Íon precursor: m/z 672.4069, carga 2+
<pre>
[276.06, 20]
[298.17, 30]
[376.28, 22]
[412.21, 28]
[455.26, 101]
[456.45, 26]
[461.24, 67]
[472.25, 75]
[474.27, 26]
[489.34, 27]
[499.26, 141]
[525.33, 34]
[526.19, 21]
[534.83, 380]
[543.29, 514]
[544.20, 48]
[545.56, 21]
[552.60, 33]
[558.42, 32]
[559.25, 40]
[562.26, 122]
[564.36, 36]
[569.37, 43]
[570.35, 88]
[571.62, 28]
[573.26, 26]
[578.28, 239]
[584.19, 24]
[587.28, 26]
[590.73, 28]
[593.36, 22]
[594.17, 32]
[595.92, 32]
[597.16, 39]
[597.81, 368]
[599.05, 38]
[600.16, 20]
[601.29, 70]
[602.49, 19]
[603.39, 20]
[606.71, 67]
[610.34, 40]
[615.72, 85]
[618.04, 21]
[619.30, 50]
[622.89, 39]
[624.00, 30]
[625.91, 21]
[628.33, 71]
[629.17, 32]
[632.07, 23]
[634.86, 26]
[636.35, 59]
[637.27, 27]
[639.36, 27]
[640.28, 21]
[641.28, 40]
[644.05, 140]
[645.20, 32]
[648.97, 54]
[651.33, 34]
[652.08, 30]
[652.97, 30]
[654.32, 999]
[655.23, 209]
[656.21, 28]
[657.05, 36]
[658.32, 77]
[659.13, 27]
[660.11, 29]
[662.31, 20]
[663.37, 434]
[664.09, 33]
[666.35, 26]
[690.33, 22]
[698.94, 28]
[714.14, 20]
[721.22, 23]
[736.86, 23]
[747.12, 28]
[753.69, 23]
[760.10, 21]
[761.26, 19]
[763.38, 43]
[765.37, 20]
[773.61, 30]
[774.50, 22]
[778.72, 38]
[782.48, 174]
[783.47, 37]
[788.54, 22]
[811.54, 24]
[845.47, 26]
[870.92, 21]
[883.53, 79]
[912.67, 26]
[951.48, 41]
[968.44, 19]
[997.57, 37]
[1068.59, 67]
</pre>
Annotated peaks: 276.06 = y3+ | 461.24 = y6+ | 499.26 = b3+ | 562.26 = y7+ | 570.35 = b4+ | 651.33 = b5-H2O+ | 663.37 = parent-H2O++ | 782.48 = b6+ | 783.47 = b6+ isotope | 845.47 = y10+ | 883.53 = b7+ | 997.57 = b9+ | 1068.59 = b10+
Best hit: (tmt)-GLVAVITGGASGL (secure)
Precursor mass error: -2.3 ppm; Bond coverage: 6 of 12; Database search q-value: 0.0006; Protein's organism: Rattus norvegicus; Order not fixed by the main ion series: G1-V3, V5-I6, S11-L13

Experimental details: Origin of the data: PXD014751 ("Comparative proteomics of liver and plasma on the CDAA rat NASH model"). Sample: Rattus norvegicus. Sample conditions: strain: Han Wistar (RjHan:WI); time: 12 weeks on diet; diet: CDAA and CSAA animals mixed in one TMT plex. Enzymatic digestion was performed using trypsin. Acquired on Orbitrap Fusion Lumos with CID. Expect fragment mass errors of up to 0.5 m/z.